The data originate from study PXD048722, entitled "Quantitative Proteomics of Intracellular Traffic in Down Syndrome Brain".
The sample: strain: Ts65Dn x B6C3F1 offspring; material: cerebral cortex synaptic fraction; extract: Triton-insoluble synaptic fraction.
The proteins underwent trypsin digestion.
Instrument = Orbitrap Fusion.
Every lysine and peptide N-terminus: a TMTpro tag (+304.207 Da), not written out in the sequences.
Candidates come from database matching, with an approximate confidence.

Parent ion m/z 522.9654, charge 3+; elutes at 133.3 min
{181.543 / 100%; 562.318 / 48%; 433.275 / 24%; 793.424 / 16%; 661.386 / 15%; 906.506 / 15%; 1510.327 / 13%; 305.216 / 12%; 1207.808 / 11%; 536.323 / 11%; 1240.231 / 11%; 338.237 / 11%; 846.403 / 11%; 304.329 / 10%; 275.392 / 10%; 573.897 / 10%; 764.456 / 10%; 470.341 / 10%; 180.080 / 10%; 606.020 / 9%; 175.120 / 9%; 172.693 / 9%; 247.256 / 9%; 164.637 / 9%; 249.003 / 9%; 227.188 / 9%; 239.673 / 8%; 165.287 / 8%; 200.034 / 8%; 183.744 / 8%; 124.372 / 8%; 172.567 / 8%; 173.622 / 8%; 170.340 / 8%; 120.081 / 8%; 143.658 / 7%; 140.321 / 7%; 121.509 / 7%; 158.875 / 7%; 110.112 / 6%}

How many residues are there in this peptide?
The peptide has 10 residues.

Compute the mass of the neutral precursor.
(m/z − 1.00728) × 3 = 1565.874 Da.

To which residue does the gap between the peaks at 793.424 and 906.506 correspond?
The step is 113.082; leucine or isoleucine (L/I) has residue mass 113.084 and matches it.

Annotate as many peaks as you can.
[(562.318, "b(2)"), (433.275, "b(1)"), (793.424, "y(6)"), (661.386, "b(3)"), (906.506, "y(7)"), (305.216, "cleaved tag"), (536.323, "y(4)"), (175.120, "y(1)"), (120.081, "Imm-F")]

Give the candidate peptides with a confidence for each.
QEVLQETFIR
Est. probability: 99%

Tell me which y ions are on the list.
y1, y4, y6 and y7.